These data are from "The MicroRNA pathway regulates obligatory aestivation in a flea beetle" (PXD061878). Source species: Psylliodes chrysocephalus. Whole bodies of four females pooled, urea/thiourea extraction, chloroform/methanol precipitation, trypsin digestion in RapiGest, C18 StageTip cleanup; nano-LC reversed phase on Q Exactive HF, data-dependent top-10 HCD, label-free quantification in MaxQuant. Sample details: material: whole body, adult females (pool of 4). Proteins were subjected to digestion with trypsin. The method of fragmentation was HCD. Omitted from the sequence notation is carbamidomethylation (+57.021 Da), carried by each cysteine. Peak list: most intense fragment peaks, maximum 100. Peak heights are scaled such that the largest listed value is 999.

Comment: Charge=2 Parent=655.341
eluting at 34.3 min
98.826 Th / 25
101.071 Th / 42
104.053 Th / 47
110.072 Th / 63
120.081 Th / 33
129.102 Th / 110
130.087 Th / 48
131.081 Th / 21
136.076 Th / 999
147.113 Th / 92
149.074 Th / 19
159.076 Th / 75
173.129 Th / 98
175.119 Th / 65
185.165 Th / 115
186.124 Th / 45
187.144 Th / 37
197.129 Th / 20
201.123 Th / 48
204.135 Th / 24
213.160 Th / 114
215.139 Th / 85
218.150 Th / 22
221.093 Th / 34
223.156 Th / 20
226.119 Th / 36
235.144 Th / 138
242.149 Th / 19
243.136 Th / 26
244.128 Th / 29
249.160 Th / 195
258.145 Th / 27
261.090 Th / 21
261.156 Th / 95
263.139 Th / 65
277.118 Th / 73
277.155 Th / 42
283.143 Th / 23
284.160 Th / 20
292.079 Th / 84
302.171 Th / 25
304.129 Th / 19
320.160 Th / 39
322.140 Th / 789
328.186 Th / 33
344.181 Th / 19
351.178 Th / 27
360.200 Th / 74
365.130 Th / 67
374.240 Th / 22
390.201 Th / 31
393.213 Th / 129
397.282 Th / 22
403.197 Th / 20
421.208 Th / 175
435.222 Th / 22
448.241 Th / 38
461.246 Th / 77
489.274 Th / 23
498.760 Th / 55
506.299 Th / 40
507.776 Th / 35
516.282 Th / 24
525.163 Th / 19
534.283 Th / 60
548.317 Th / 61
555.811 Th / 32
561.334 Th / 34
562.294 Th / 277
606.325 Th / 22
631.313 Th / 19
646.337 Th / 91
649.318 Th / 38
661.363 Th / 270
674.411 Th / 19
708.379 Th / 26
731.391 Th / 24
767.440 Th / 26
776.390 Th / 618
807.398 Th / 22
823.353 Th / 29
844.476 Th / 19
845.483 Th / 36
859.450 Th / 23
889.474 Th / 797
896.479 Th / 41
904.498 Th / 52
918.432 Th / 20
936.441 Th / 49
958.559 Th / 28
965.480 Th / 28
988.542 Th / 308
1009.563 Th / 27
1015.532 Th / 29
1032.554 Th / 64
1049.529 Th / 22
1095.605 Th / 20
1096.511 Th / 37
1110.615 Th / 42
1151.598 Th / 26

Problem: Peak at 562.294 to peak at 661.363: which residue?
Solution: The observed gap, 99.069, agrees with the residue mass of valine (V), 99.068.

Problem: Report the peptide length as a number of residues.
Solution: Peptide length = 12 residues.

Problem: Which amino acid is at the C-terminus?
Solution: Arginine (R).

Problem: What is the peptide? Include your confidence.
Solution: TGYVLDVTTGQR - confident

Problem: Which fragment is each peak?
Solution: imm Q at 101.071, a2 at 131.081, imm Y at 136.076, b2 at 159.076, y1 at 175.119, int(VL-CO) at 185.165, int(VL) at 213.160, int(GY) at 221.093, int(YV-CO) at 235.144, int(YV) at 263.139, b3-H2O at 304.129, int(GYV) at 320.160, b3 at 322.140, int(VLD) at 328.186, y3 at 360.200, a4 at 393.213, b4-H2O at 403.197, b4 at 421.208, y4 at 461.246, b5-H2O at 516.282, y5 at 562.294, b6-H2O at 631.313, precursor-H2O 2+ at 646.337, b6 at 649.318, y6 at 661.363, y7 at 776.390, y8 at 889.474, y9 at 988.542, y10 at 1151.598
Likely co-fragmented peptide: SITLELIQHEK (2+, m/z 655.87): y1 at 147.113, b2 at 201.123, b3 at 302.171, y6 at 767.440, y7 at 896.479, y8 at 1009.563, y9 at 1110.615